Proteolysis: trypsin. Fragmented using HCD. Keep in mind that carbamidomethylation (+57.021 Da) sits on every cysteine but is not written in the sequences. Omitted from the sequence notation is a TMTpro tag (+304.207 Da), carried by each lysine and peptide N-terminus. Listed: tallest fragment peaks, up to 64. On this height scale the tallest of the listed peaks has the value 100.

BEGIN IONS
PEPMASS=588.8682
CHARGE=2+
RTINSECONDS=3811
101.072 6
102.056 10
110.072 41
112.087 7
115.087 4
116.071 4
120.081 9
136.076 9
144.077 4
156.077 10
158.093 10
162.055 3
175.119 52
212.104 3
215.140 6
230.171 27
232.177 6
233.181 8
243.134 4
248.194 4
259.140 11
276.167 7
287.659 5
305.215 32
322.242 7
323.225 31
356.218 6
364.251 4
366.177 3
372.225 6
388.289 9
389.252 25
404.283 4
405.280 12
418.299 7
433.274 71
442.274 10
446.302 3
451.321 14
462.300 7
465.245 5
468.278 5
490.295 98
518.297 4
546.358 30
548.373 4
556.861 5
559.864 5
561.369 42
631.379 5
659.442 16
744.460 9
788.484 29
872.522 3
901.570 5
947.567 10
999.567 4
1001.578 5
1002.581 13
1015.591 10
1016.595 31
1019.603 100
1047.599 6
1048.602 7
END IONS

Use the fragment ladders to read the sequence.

The neutral mass is 1175.722 Da for the 2+ precursor at m/z 588.8682.

With water plus a proton (19.018) as the starting point, the y ladder from the C-terminus reads:
y1 175.119: +156.101 = R
y2 276.167: +101.048 = T
y3 389.252: +113.085 = L/I
y4 518.297: +129.045 = E
y5 631.379: +113.082 = L/I
y6 744.460: +113.081 = L/I
Final y -> MH+: 432.27 = Q with the terminal +304.21

Stepping through the b ions from the N-terminus, beginning from a proton (1.007):
b1 433.274: +432.267 = Q with the terminal +304.21
b2 546.358: +113.084 = L/I
b3 659.442: +113.084 = L/I
b4 788.484: +129.042 = E
b5 901.570: +113.086 = L/I
Delta mass, final b ion to full peptide (MH+ minus water): 257.15 = tentatively R + T, order unknown

Assigned peptide QLIELTR, theoretical mass 1175.720 Da. The steps do not tell L from I, so the letters chosen there are not shown by the ladders.

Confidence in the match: secure, 99%
Marked peaks:
- 101.072: imm Q
- 102.056: imm E
- 112.087: imm R-NH3
- 158.093: y1-NH3
- 175.119: y1
- 259.140: y2-NH3
- 276.167: y2
- 305.215: tag ion
- 356.218: LIE internal
- 372.225: y3-NH3
- 389.252: y3
- 405.280: a1
- 433.274: b1
- 518.297: y4
- 546.358: b2
- 631.379: y5
- 659.442: b3
- 744.460: y6
- 788.484: b4
- 901.570: b5